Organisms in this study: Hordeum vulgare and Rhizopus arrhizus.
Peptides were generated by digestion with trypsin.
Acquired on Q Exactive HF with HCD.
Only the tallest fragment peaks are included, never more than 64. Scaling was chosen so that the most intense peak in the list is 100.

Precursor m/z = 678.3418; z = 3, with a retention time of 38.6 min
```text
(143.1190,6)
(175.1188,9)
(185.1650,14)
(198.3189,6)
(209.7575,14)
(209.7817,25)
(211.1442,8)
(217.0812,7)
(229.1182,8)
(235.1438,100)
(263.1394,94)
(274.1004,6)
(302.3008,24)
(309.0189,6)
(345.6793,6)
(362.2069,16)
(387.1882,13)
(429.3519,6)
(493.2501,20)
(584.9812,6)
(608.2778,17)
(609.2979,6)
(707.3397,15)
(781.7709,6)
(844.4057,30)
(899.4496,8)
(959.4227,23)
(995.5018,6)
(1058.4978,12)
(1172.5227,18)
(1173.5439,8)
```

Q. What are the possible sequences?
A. VYVIDTGINVDHVDFNGR (prob. 99%)

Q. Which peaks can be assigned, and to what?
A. y1 (175.12), internal-DT (217.08), internal-ID (229.12), a2 (235.14), b2 (263.14), internal-DTG (274.10), b3 (362.21), internal-IDTG (387.19), y4 (493.25), y5 (608.28), y6 (707.34), y7 (844.41), y8 (959.42), y9 (1058.50)